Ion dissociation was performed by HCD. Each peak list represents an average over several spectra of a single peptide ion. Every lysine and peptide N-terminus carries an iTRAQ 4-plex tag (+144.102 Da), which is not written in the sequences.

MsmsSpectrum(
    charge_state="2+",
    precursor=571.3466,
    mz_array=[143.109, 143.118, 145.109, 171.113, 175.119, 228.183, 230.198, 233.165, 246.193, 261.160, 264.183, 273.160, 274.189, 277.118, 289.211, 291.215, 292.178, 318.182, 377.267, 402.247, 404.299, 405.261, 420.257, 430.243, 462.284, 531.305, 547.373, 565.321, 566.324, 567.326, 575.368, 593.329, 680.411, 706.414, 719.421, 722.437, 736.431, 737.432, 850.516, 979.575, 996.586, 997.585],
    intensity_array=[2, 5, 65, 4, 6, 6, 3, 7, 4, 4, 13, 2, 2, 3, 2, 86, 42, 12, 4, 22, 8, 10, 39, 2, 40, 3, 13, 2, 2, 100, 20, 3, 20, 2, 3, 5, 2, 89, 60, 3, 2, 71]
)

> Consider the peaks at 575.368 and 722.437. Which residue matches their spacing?
It works out to 147.069, which fits phenylalanine (F) (residue mass 147.068).

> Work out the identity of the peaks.
291.22	y1+ +K
420.26	y2+ +E
567.33	y3+ +F
680.41	y4+ +I
737.43	y5+ +G
850.52	y6+ +I
292.18	b1+ +F
405.26	b2+ +I
462.28	b3+ +G
575.37	b4+ +I
722.44	b5+ +F
274.19	y1-NH3+
402.25	y2-H2O+
719.42	y5-H2O+
264.18	a1+
377.27	a2+
547.37	a4+
143.12	internal IG-CO
171.11	internal IG
233.17	internal IF-CO
261.16	internal IF
277.12	internal FE
318.18	internal GIF
145.11	cleaved tag

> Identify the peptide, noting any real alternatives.
FIGIFEK
Certainty: near certain, 99%